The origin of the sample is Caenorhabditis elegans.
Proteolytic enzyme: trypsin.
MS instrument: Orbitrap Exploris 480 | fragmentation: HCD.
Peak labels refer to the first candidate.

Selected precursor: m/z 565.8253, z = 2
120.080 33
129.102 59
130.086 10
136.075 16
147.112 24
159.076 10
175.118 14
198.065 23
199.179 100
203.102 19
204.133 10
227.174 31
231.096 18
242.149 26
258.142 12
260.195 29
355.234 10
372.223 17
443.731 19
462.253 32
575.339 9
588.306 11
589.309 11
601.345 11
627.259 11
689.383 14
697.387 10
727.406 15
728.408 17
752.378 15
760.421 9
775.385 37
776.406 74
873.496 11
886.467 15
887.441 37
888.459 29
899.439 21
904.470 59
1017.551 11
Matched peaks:
199.179 a2
776.406 y7
904.470 y8
129.102 y1-H2O
887.441 y8-NH3
462.253 y4
227.174 b2
260.195 y2
242.149 internal LQ
147.112 y1
443.731 y8-H2O 2+
689.383 y6
1017.551 y9
355.234 b3
130.086 y1-NH3
575.339 y5
Proposed peptides: {"LLQSNISDLK": "99%"}
Mods: none | Chemical formula: C49H87N13O17 | Theoretical neutral mass: 1129.6343 Da | Precursor error: +1.6 ppm | Explained intensity: 58% | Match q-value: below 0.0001 | From protein: DAF-15 (daf-15, Q68TI8)